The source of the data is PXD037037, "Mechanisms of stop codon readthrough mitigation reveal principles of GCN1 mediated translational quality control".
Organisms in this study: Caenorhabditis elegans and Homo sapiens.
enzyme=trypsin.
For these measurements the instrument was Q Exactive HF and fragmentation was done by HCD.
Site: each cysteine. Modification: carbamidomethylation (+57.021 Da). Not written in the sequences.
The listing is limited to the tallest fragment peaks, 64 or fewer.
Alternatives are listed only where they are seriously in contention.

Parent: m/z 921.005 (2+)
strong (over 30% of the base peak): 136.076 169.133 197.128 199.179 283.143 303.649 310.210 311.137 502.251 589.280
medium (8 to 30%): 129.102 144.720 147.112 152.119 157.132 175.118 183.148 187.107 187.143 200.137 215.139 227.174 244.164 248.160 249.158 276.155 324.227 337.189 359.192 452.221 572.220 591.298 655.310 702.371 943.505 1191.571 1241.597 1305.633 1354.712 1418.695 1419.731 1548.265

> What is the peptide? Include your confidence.
LLPVINTM(ox)LQLSPEEK
Confidence: 99%
Alternatives: none close

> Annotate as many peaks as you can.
[(502.251, "y4"), (589.280, "y5"), (199.179, "a2"), (310.210, "int. LPV"), (1418.695, "y12"), (1305.633, "y11"), (147.112, "y1"), (129.102, "y1-H2O"), (702.371, "y6"), (943.505, "y8"), (227.174, "b2"), (1191.571, "y10"), (1354.712, "y12-CH4SO"), (324.227, "b3"), (276.155, "y2")]

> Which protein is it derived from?
RANBP2-like and GRIP domain-containing protein 1 (RGPD1, P0DJD0, Homo sapiens), residues 1714 to 1729 (shared; other genes: 5).

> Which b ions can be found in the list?
b2 and b3.

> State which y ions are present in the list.
y1, y2, y4, y5, y6, y8, y10, y11 and y12.